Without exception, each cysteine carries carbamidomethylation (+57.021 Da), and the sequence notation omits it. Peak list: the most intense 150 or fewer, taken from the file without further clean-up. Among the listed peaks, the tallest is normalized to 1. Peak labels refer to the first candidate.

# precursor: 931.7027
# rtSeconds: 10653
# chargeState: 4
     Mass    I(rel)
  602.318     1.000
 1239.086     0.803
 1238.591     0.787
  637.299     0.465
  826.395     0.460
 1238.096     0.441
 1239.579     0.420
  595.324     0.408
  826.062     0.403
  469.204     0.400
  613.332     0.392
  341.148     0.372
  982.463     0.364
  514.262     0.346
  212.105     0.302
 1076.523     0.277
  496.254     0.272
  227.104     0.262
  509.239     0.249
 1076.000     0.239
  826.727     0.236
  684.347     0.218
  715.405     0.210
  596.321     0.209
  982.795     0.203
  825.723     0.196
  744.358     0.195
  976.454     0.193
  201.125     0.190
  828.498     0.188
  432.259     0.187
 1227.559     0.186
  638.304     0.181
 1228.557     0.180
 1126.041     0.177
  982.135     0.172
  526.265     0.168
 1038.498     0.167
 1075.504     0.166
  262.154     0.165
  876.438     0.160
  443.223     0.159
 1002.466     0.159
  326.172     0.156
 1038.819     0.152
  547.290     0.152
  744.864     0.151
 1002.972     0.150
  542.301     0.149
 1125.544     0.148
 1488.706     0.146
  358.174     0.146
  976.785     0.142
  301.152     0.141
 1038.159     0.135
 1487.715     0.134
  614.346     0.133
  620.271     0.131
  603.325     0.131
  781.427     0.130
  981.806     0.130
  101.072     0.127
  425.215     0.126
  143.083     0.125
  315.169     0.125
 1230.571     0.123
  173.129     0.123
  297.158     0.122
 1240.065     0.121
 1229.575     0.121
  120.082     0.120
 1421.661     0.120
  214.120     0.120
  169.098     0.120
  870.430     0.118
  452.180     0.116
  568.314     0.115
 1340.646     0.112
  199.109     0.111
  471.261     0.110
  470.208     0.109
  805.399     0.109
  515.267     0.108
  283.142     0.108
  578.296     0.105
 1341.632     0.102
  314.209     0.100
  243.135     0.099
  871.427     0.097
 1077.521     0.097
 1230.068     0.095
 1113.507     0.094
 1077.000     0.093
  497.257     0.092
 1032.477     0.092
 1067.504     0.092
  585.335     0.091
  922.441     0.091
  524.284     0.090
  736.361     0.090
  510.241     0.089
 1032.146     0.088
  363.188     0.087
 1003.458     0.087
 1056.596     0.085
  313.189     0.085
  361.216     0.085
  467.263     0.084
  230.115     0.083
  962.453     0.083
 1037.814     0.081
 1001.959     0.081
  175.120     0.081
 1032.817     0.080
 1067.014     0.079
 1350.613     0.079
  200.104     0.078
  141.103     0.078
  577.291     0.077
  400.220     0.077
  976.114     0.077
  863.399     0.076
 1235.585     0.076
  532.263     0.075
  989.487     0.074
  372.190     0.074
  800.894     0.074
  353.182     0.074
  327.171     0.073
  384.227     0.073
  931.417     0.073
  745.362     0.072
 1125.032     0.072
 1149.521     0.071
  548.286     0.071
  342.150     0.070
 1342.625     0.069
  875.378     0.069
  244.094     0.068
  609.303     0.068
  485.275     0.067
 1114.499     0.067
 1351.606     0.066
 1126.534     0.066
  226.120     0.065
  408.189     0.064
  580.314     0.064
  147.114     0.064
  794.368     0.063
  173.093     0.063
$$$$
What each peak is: 101.072 -> imm. Q, 120.082 -> imm. F, 143.083 -> b2, 175.120 -> y1, 214.120 -> b3, 262.154 -> y2, 283.142 -> internal APN, 297.158 -> b4-18, 301.152 -> internal ATQ, 315.169 -> b4, 326.172 -> internal PEV, 361.216 -> y3, 372.190 -> internal AATQ, 400.220 -> internal TQAV, 425.215 -> b5-18, 432.259 -> y4, 443.223 -> b5, 496.254 -> b6-18, 497.257 -> b6-18 isotope, 514.262 -> b6, 515.267 -> b6 isotope, 547.290 -> y5, 595.324 -> b7-18, 613.332 -> b7, 684.347 -> y6, 744.358 -> y12^2+, 744.864 -> y12^2+ isotope, 745.362 -> y12^2+ 2nd isotope, 781.427 -> b9, 800.894 -> y13^2+, 826.062 -> y20^3+, 826.395 -> y20^3+ isotope, 826.727 -> y20^3+ 2nd isotope, 870.430 -> y7, 871.427 -> y7 isotope, 922.441 -> y15^2+, 981.806 -> y24^3+, 982.135 -> y24^3+ isotope, 982.463 -> y8-17, 1002.466 -> y16^2+, 1002.972 -> y16^2+ isotope, 1037.814 -> y26^3+, 1076.000 -> y17^2+, 1113.507 -> y9, 1125.544 -> y18^2+, 1126.041 -> y18^2+ isotope, 1126.534 -> y18^2+ 2nd isotope, 1227.559 -> y10, 1228.557 -> y10 isotope, 1229.575 -> y20-18^2+, 1230.068 -> y20-18^2+ isotope, 1230.571 -> y20-18^2+ 2nd isotope, 1238.591 -> y20^2+, 1239.086 -> y20^2+ isotope, 1239.579 -> y20^2+ 2nd isotope, 1340.646 -> y11, 1487.715 -> y12, 1488.706 -> y12 isotope
Rank 1: AAATQAVPAPNQQPEVFCN[Deamidated]QIFINNEWHDAVSR
Est. probability: 55%
Competing matches: AAATQAVPAPNQQPEVFCNQ[Deamidated]IFINNEWHDAVSR, probability 40%
Species: Homo sapiens

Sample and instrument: Sample species: Homo sapiens. Recorded for this sample: method: Q Exactive, LC-MS/MS. Fragmentation was carried out by HCD.